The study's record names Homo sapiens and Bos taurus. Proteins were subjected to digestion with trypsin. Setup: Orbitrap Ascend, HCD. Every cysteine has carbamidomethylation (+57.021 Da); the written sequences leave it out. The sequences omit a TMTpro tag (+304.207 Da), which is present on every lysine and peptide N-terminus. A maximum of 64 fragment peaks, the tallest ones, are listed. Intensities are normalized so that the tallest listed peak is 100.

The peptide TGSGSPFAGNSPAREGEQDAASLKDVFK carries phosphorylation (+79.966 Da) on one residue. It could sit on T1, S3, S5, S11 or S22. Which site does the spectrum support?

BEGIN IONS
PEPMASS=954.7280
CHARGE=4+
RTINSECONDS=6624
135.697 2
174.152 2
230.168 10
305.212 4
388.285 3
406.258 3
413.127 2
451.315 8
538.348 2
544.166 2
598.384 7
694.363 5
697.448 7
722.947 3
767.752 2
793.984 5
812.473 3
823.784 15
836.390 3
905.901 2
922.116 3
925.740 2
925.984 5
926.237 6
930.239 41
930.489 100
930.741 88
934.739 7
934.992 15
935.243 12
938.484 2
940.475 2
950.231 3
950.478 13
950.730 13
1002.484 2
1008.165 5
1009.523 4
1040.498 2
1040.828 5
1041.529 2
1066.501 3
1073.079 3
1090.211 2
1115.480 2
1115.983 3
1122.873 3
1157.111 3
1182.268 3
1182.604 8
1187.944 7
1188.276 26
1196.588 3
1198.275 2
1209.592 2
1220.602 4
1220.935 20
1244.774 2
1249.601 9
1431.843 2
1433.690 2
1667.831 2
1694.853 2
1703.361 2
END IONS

The modification is assigned to S11: TGSGSPFAGNS(+79.97)PAREGEQDAASLKDVFK. ion(s): b5 at 694.363, b7 at 938.484 and b8 at 1009.523 | fits: S11 | does not fit: S5. There is a fit between b5 at 694.363, b7 at 938.484 and b8 at 1009.523 and S11, and none between b5 at 694.363, b7 at 938.484 and b8 at 1009.523 and S3. Fits S11, not T1: b1 at 406.258, b5 at 694.363 and b8 at 1009.523.

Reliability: high
Assignments:
451.315: y1
598.384: y2
697.448: y3
812.473: y4
1244.774: y5
722.947: y7 2+
793.984: y9 2+
1073.079: y14 2+
767.752: y15 3+
823.784: y17 3+
1041.529: y23 3+
406.258: b1
694.363: b5
938.484: b7
1009.523: b8
836.390: b14 2+
1115.480: b19 2+
1040.498: b25 3+
1249.601: b11-H3PO4
1066.501: b19-H3PO4 2+
930.239: p-H3PO4 4+
950.231: p-H2O 4+
950.478: p-NH3 4+
305.212: intact tag
930.489: p-H3PO4 4+ isotope
930.741: p-H3PO4 4+ 2nd isotope
950.730: p-NH3 4+ isotope
1040.828: b25 3+ isotope
1115.983: b19 2+ isotope